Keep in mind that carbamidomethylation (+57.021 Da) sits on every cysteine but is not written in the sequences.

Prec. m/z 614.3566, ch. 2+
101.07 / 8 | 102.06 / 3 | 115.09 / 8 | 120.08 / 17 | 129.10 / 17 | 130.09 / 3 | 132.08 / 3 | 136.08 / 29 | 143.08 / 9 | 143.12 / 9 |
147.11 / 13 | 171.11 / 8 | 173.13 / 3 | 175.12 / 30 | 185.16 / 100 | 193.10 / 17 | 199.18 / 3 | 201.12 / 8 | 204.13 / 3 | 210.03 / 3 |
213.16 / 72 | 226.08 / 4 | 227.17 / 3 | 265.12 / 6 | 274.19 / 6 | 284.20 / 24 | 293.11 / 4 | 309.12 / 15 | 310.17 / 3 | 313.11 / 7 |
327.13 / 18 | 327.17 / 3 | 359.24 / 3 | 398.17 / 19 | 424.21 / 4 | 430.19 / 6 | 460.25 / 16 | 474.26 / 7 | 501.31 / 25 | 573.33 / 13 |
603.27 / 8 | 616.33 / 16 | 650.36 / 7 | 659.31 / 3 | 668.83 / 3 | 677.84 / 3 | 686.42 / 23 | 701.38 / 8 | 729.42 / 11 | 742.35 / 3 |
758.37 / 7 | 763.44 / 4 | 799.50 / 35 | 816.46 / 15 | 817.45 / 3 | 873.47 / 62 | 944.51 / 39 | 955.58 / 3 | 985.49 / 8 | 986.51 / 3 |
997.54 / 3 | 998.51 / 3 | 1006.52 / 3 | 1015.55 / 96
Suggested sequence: LVAAGSLDNIVR (99%)
PTMs: none
Precursor mass error: +0.3 ppm
Intensity explained: 60%
Species: Dictyostelium discoideum
Peak annotations:
101.07 / 8 <unassigned> | 102.06 / 3 <unassigned> | 115.09 / 8 <internal AA-CO> | 120.08 / 17 <unassigned> | 129.10 / 17 <unassigned> | 130.09 / 3 <unassigned> | 132.08 / 3 <unassigned> | 136.08 / 29 <unassigned> | 143.08 / 9 <internal AA> | 143.12 / 9 <internal VA-CO> |
147.11 / 13 <unassigned> | 171.11 / 8 <internal VA> | 173.13 / 3 <internal SL-CO> | 175.12 / 30 <y1> | 185.16 / 100 <a2> | 193.10 / 17 <unassigned> | 199.18 / 3 <unassigned> | 201.12 / 8 <internal SL> | 204.13 / 3 <unassigned> | 210.03 / 3 <unassigned> |
213.16 / 72 <b2> | 226.08 / 4 <unassigned> | 227.17 / 3 <unassigned> | 265.12 / 6 <unassigned> | 274.19 / 6 <y2> | 284.20 / 24 <b3> | 293.11 / 4 <unassigned> | 309.12 / 15 <unassigned> | 310.17 / 3 <unassigned> | 313.11 / 7 <unassigned> |
327.13 / 18 <unassigned> | 327.17 / 3 <unassigned> | 359.24 / 3 <unassigned> | 398.17 / 19 <unassigned> | 424.21 / 4 <unassigned> | 430.19 / 6 <internal SLDN> | 460.25 / 16 <unassigned> | 474.26 / 7 <unassigned> | 501.31 / 25 <y4> | 573.33 / 13 <unassigned> |
603.27 / 8 <unassigned> | 616.33 / 16 <y5> | 650.36 / 7 <unassigned> | 659.31 / 3 <unassigned> | 668.83 / 3 <unassigned> | 677.84 / 3 <unassigned> | 686.42 / 23 <unassigned> | 701.38 / 8 <unassigned> | 729.42 / 11 <y6> | 742.35 / 3 <unassigned> |
758.37 / 7 <unassigned> | 763.44 / 4 <unassigned> | 799.50 / 35 <unassigned> | 816.46 / 15 <y7> | 817.45 / 3 <unassigned> | 873.47 / 62 <y8> | 944.51 / 39 <y9> | 955.58 / 3 <unassigned> | 985.49 / 8 <unassigned> | 986.51 / 3 <unassigned> |
997.54 / 3 <y10-H2O> | 998.51 / 3 <y10-NH3> | 1006.52 / 3 <unassigned> | 1015.55 / 96 <y10>

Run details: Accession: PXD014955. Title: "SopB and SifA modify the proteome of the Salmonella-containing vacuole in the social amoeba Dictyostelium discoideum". Species in the dataset: Dictyostelium discoideum and Salmonella enterica subsp. enterica serovar Typhimurium str. 14028S. Recorded for this sample: fraction: gel slice 4. Proteins were subjected to digestion with trypsin. Mass spectrometer Q Exactive, fragmentation HCD.